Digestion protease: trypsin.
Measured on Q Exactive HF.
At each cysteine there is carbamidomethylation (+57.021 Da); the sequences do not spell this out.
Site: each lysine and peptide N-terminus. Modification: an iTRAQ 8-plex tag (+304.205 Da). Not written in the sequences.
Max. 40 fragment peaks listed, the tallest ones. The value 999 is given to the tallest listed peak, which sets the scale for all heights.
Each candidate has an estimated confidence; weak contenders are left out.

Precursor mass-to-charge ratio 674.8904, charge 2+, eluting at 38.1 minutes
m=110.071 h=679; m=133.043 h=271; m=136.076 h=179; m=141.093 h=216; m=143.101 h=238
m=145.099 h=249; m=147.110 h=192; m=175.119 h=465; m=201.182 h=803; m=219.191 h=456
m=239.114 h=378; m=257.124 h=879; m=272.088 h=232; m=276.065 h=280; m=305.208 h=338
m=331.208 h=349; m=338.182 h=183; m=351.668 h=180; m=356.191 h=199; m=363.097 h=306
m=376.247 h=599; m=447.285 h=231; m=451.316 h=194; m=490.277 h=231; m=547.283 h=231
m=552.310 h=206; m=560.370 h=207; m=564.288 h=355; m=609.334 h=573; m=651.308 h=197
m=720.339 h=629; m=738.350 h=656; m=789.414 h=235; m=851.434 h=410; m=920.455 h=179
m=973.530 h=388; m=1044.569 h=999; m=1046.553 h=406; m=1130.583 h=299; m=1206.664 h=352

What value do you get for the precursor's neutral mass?
The m/z less the proton mass (1.00728), all multiplied by 2, is 1347.766 Da.

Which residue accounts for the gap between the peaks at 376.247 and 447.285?
The two peaks differ by 71.038; this matches alanine (A), residue mass 71.037.

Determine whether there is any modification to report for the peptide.
No, none to report.

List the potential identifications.
AAILESEGVR [secure]

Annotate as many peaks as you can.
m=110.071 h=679 [?]; m=133.043 h=271 [?]; m=136.076 h=179 [?]; m=141.093 h=216 [?]; m=143.101 h=238 [?]
m=145.099 h=249 [?]; m=147.110 h=192 [?]; m=175.119 h=465 [y1+]; m=201.182 h=803 [?]; m=219.191 h=456 [?]
m=239.114 h=378 [?]; m=257.124 h=879 [?]; m=272.088 h=232 [?]; m=276.065 h=280 [?]; m=305.208 h=338 [?]
m=331.208 h=349 [y3+]; m=338.182 h=183 [?]; m=351.668 h=180 [?]; m=356.191 h=199 [?]; m=363.097 h=306 [?]
m=376.247 h=599 [b1+]; m=447.285 h=231 [b2+]; m=451.316 h=194 [?]; m=490.277 h=231 [?]; m=547.283 h=231 [y5+]
m=552.310 h=206 [?]; m=560.370 h=207 [b3+]; m=564.288 h=355 [?]; m=609.334 h=573 [?]; m=651.308 h=197 [?]
m=720.339 h=629 [?]; m=738.350 h=656 [?]; m=789.414 h=235 [y7+]; m=851.434 h=410 [?]; m=920.455 h=179 [?]
m=973.530 h=388 [y9+]; m=1044.569 h=999 [?]; m=1046.553 h=406 [?]; m=1130.583 h=299 [?]; m=1206.664 h=352 [?]

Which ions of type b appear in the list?
b1, b2 and b3.

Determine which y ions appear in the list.
y1, y3, y5, y7 and y9.